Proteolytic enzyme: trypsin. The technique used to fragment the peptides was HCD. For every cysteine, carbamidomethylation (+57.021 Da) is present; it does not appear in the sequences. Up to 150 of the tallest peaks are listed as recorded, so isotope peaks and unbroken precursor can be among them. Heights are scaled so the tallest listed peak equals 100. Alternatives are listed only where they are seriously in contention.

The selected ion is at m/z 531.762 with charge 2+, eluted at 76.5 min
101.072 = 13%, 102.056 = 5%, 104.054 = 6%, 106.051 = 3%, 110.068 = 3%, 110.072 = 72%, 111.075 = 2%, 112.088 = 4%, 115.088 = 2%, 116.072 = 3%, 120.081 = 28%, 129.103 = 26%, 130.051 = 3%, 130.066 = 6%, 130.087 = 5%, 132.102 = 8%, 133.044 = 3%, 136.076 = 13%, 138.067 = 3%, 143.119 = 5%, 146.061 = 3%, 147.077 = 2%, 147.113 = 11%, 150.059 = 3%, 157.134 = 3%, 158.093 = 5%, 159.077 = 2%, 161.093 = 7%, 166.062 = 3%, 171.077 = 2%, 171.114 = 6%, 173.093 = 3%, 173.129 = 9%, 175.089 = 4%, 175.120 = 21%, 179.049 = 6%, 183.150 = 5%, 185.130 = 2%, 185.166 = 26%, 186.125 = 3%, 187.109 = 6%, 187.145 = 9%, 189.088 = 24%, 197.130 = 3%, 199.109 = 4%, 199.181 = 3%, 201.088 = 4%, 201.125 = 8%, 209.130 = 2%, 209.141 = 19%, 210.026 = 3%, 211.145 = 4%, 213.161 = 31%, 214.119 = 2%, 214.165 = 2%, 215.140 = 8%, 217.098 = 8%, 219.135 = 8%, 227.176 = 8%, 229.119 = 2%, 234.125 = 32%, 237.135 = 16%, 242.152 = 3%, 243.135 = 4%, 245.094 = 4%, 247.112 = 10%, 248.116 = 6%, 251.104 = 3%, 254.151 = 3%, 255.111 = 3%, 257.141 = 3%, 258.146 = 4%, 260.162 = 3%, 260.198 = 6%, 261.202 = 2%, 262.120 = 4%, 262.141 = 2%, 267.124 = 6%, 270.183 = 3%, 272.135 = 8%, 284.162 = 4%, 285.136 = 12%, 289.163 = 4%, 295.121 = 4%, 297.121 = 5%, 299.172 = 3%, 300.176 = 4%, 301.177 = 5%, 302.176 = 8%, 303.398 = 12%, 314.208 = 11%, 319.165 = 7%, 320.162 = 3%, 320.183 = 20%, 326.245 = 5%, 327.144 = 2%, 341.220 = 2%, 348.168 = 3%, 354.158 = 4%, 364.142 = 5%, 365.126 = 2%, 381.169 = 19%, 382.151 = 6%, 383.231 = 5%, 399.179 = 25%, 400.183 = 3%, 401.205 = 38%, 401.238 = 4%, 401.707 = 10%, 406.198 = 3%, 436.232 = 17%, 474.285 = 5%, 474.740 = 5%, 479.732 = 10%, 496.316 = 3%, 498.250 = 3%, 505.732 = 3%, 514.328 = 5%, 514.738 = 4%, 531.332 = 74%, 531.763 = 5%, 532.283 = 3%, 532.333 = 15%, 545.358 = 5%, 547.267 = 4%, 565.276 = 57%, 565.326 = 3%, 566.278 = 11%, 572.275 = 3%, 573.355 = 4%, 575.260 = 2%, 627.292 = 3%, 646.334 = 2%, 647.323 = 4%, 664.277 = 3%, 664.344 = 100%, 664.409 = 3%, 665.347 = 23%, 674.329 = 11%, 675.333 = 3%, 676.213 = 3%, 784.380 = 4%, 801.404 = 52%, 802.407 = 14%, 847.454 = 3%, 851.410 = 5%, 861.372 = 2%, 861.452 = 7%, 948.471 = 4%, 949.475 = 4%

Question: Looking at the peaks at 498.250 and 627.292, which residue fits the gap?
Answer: The gap equals 129.042 and corresponds to glutamate (E), which has a residue mass of 129.043.

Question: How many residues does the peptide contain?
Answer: The peptide has 8 residues.

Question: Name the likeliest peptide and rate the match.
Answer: NFHVEFNR
Confidence: almost certain, 99%

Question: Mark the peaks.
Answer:
y1 175.120
y2 289.163
y3 436.232
y4 565.276
y5 664.344
y6 801.404
y6²⁺ 401.205
y7 948.471
y7²⁺ 474.740
b2 262.120
b3 399.179
b4 498.250
b5 627.292
y1-NH3 158.093
y2-NH3 272.135
y4-H2O 547.267
y5-H2O 646.334
y5-NH3 647.323
y6-NH3 784.380
b2-NH3 245.094
b3-H2O 381.169
b3-NH3 382.151
a2 234.125
p²⁺ 531.763
internal VE-CO 201.125
internal HV-CO 209.141
internal VE 229.119
internal HV 237.135
internal FH-CO 257.141
internal FH 285.136
imm E 102.056
imm H 110.072
imm R-NH3 112.088
imm F 120.081
imm H M+1 111.075
b3 M+1 400.183
y6²⁺ M+1 401.707
y4 M+1 566.278
y5 M+1 665.347
y6 M+1 802.407
y7 M+1 949.475